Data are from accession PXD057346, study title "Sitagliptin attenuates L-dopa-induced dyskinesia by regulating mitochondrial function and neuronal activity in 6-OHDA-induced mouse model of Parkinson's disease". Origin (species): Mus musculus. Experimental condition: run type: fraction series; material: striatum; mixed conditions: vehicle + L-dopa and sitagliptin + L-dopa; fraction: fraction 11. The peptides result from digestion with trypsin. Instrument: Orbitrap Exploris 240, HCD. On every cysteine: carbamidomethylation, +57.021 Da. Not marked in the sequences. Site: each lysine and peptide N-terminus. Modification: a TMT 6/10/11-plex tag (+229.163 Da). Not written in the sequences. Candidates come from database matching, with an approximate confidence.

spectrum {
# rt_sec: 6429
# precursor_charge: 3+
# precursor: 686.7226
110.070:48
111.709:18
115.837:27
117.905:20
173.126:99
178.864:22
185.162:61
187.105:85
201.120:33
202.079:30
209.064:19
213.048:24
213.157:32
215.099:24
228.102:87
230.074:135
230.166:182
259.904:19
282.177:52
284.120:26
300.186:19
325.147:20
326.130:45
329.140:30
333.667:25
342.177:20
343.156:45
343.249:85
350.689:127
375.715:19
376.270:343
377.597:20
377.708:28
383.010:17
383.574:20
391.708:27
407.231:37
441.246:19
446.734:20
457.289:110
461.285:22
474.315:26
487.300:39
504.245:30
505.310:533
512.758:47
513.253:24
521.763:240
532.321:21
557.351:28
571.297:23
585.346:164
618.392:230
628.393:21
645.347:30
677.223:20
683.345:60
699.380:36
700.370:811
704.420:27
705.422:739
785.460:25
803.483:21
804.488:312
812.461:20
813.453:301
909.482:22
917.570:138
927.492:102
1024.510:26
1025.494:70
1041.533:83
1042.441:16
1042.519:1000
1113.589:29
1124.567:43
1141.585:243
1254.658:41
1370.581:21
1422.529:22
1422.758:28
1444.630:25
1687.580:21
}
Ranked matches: {"LNQN(deam)LNDVLVSLEK": "99%"}
PTMs: deamidation on N4
Matched intensity: 80%
Cleavages seen: 13 of 13
Species: Mus musculus
Order not fixed by the main ion series: none
Ions assigned: 173.126 is int(SL-CO); 185.162 is int(VL-CO); 187.105 is int(VS); 201.120 is int(SL); 202.079 is int(ND-CO); 213.157 is int(VL); 215.099 is int(DV); 230.074 is int(ND); 230.166 is whole tag; 282.177 is int(LVS-H2O); 300.186 is int(LVS); 329.140 is int(NDV); 343.156 is int(N(deam)LN); 343.249 is b1; 376.270 is y1; 457.289 is b2; 487.300 is y2-H2O; 505.310 is y2; 557.351 is a3; 585.346 is b3; 618.392 is y3; 683.345 is b4-NH3; 700.370 is b4; 705.422 is y4; 785.460 is a5; 804.488 is y5; 813.453 is b5; 909.482 is b6-H2O; 917.570 is y6; 927.492 is b6; 1024.510 is b7-H2O; 1025.494 is b7-NH3; 1042.519 is b7; 1113.589 is a8; 1124.567 is b8-NH3; 1141.585 is b8; 1254.658 is b9; 1422.758 is b11-H2O